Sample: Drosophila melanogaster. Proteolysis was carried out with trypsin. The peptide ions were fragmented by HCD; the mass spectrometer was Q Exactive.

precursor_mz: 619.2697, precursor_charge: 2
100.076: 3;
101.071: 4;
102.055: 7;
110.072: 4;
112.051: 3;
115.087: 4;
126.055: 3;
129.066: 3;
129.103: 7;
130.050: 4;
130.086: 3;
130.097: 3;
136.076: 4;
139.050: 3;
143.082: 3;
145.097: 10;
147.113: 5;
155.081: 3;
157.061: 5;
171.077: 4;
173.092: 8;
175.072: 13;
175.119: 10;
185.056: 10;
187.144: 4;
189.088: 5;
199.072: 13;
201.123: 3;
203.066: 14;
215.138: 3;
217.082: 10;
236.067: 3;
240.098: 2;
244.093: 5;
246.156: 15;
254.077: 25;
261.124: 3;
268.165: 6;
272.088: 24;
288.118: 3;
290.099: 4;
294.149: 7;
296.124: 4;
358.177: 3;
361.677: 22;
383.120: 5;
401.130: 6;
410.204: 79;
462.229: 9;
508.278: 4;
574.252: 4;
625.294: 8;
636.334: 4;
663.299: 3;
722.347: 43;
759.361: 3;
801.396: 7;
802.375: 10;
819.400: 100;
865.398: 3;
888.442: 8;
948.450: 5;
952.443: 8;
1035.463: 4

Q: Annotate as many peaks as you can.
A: y1 +R at 175.119; y2 +A at 246.156; y4 +SE at 462.229; y5 +Y at 625.294; y6 +P at 722.347; y6(2+) at 361.677; y7 +P at 819.400; y7(2+) at 410.204; y8 +E at 948.450; b2 +DS at 203.066; b3 +S at 290.099; y3-17 at 358.177; y7-18 at 801.396; y7-17 at 802.375; b2-18 at 185.056; b3-18 at 272.088; b4-18 at 401.130; a2 at 175.072; internal SE-28 at 189.088; internal SE-18 at 199.072; internal SE at 217.082; internal PY at 261.124; internal SEA at 288.118; internal PPYSE at 574.252; E immonium at 102.055; Y immonium at 136.076

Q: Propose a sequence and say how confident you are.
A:
* DSSEPPYSEAR, near certain, 99%

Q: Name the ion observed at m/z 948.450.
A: Peak at m/z 948.450, assigned y8: the last 8 residues (EPPYSEAR), charge 1+.

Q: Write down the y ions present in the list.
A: y1, y2, y4, y5, y6, y7 and y8.

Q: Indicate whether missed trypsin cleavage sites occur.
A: Count: 0.

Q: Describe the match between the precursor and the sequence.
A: The theoretical m/z is 619.2702, which gives an error of -0.8 ppm.